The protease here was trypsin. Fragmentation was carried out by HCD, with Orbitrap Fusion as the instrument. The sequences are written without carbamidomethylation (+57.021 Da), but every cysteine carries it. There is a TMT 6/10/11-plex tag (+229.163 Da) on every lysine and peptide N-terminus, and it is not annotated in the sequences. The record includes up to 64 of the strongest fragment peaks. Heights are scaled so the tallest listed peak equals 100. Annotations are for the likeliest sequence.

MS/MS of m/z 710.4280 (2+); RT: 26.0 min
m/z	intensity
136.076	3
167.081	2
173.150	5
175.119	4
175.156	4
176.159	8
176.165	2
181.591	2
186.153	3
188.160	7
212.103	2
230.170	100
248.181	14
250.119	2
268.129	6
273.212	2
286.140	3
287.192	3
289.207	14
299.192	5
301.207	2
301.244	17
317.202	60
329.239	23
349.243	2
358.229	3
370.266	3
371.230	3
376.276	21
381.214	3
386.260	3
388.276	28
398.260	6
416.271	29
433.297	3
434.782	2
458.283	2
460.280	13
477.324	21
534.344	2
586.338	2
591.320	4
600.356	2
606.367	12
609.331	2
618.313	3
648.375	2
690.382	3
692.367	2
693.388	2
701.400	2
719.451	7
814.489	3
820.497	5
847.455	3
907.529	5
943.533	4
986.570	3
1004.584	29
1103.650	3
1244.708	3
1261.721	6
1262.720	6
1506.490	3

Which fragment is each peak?
230.17 = intact tag, 317.20 = b1, 1004.58 = y7, 416.27 = b2, 388.28 = a2, 376.28 = y1, 477.32 = y2, 289.21 = a1, 606.37 = y3, 719.45 = y4, 268.13 = int. PST-H2O, 398.26 = b2-H2O, 907.53 = y6, 820.50 = y5, 943.53 = b7, 1103.65 = y8, 986.57 = y7-H2O, 286.14 = int. PST, 814.49 = b6, 600.36 = b4, 701.40 = b5

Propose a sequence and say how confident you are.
{"SVPSTLETK": 0.99}

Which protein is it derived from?
Type II brain 4.1 minor isoform (Q9JMB2), residues 651 to 659.